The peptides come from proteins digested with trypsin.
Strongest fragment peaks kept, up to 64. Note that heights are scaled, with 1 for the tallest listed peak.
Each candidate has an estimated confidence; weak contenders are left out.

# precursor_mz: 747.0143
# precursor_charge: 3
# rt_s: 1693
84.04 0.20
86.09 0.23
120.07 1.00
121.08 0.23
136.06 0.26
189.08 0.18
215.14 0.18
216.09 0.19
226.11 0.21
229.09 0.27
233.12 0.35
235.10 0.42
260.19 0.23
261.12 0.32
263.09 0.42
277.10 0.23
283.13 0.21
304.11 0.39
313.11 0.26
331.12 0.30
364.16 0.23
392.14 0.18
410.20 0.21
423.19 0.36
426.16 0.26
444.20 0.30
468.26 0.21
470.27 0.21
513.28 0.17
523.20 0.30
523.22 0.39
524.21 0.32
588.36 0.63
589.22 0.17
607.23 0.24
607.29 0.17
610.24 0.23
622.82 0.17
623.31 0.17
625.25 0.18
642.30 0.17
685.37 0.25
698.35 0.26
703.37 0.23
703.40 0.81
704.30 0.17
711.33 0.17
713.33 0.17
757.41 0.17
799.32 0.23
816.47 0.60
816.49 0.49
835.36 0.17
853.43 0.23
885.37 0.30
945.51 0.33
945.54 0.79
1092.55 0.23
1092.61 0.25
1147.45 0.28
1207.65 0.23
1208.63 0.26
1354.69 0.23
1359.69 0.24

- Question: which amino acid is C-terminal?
  Lysine, K.

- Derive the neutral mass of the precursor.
  2238.021 Da = 3 × (m/z − 1.00728).

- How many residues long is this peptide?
  It has 19 residues.

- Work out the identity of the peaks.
  260.19: y2+
588.36: y5+
703.40: y6+
816.49: y7+
945.54: y8+
1092.61: y9+
1354.69: y11+
713.33: y18+++
304.11: b3+
625.25: b6+
885.37: b8+
1147.45: b10+
607.23: b6-H2O+
704.30: b7-H2O+
392.14: internal DFE
523.22: internal PYFD
84.04: immonium E-H2O

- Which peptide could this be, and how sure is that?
  TSDFSSPYFDFEIDTNLLK (99%)